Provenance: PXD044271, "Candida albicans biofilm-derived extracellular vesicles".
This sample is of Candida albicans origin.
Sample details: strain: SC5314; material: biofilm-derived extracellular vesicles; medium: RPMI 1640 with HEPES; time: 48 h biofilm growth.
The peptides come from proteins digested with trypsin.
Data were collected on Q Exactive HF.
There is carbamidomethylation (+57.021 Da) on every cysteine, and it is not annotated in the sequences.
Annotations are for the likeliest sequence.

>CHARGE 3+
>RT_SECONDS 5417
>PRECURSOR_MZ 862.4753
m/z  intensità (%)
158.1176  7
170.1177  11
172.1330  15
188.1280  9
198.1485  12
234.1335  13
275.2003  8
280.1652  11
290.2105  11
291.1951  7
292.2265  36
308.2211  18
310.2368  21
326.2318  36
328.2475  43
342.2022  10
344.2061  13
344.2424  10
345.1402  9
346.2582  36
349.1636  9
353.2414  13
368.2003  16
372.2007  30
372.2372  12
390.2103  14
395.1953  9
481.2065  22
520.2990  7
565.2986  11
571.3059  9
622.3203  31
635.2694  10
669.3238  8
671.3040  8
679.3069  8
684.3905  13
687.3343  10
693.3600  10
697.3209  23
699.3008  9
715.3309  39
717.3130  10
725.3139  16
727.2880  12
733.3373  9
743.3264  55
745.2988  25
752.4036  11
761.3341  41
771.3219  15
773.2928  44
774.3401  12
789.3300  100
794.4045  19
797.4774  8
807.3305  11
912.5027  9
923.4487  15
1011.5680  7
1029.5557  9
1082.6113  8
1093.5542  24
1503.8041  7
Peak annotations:
m/z 395.1953: y3
m/z 565.2986: y5
m/z 622.3203: y6
m/z 693.3600: y7
m/z 794.4045: y8
m/z 923.4487: y9
m/z 1093.5542: y11
m/z 1503.8041: y15
m/z 752.4036: y15(2+)
m/z 345.1402: b3
m/z 571.3059: b5
m/z 684.3905: b6
m/z 797.4774: b7
m/z 912.5027: b8
m/z 1011.5680: b9
m/z 1082.6113: b10
m/z 1029.5557: y11-CH4SO
Proposed peptide: TQDLLLLDVAPLSLGIETAGGIM(+15.99)TK
P(correct): 50%
Other possibilities: TQDILLLDVAPLSLGIETAGGIM(+15.99)TK (prob. 50%)
Measured neutral mass: 2584.404 Da